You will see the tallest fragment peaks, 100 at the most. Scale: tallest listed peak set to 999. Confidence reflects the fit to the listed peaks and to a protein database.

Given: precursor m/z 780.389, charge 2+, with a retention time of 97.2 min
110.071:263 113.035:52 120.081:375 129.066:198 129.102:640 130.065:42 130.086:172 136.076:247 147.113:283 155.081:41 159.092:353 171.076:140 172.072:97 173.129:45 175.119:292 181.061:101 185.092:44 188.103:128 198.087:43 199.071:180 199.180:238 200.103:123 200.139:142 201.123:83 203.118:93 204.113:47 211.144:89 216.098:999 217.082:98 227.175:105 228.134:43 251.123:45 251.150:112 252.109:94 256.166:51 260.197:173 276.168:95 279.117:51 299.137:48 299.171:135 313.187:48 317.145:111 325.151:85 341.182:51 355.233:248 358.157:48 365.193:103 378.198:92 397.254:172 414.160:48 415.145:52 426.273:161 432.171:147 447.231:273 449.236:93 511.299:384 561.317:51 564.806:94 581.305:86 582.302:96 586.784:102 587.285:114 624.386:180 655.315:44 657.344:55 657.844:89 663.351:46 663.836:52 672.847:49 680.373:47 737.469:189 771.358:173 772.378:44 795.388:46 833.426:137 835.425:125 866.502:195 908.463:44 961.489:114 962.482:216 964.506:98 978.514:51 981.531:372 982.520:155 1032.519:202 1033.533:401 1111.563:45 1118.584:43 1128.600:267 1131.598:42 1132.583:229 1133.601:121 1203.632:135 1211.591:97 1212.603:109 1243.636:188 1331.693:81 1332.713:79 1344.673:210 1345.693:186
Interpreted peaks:
147.113 → y1
260.197 → y2
397.254 → y3
511.299 → y4
624.386 → y5
737.469 → y6
866.502 → y7
981.531 → y8
1128.600 → y9
564.806 → y9^2
1243.636 → y10
1344.673 → y11
672.847 → y11^2
216.098 → b2
317.145 → b3
432.171 → b4
129.102 → y1-H2O
130.086 → y1-NH3
964.506 → y8-NH3
1111.563 → y9-NH3
663.836 → y11-H2O^2
198.087 → b2-H2O
199.071 → b2-NH3
299.137 → b3-H2O
414.160 → b4-H2O
415.145 → b4-NH3
188.103 → a2
365.193 → internal INH
110.071 → Imm-H
120.081 → Imm-F
Leading candidate: TNTDFDELINHLK (99%)
Elemental formula: C68H106N18O24
Theoretical neutral mass: 1558.7627 Da
Backbone bonds with an ion: 11 of 12
Protein match: Uncharacterized protein (NEMVEDRAFT_v1g245598, A7SJ55)
Taxon: Nematostella vectensis
Observed mass: 1558.763 Da
Residues the ladder does not order: T1-N2

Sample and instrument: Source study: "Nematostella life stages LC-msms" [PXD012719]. Sample origin: Nematostella vectensis. Cleaved with trypsin. The instrument was Q Exactive, and the fragmentation method was HCD.